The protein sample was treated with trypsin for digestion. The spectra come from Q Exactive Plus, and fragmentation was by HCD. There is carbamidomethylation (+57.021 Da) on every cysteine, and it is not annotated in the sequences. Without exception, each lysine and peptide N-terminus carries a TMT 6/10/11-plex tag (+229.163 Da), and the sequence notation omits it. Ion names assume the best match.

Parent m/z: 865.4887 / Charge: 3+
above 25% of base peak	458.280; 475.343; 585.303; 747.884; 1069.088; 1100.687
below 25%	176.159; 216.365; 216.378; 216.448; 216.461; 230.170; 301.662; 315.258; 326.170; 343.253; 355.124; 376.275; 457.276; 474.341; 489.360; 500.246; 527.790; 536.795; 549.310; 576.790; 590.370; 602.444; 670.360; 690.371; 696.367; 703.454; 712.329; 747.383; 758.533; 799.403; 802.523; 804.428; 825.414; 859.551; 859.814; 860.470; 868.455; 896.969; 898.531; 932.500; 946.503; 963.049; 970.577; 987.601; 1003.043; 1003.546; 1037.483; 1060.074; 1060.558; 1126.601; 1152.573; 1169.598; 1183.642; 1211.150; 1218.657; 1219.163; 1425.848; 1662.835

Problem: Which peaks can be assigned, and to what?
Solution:
  376.275 y1 +K
  475.343 y2 +V
  590.370 y3 +D
  703.454 y4 +I
  802.523 y5 +V
  859.551 y6 +G
  987.601 y7 +Q
  1100.687 y8 +L
  1425.848 y11 +PID
  898.531 y14²⁺ +VRD
  963.049 y15²⁺ +E
  1069.088 y17²⁺ +PD
  1126.601 y18²⁺ +D
  343.253 b1 +I
  458.280 b2 +D
  670.360 b4 +PD
  799.403 b5 +E
  527.790 b7²⁺ +VR
  1169.598 b8 +D
  585.303 b8²⁺
  690.371 b10²⁺ +PI
  747.884 b11²⁺ +D
  804.428 b12²⁺ +L
  868.455 b13²⁺ +Q
  896.969 b14²⁺ +G
  946.503 b15²⁺ +V
  1003.043 b16²⁺ +I
  1060.558 b17²⁺ +D
  970.577 y7-NH3
  1060.074 y17-H2O²⁺
  1152.573 b8-NH3
  576.790 b8-NH3²⁺
  315.258 a1
  859.814 parent-NH3³⁺
  326.170 internal-DPI
  500.246 internal-DEVR
  712.329 internal-PDEVRD
  230.170 tag ion
  1003.546 b16²⁺ M+1

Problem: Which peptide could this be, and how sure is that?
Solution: IDPDEVRDPIDLQGVIDVK 99%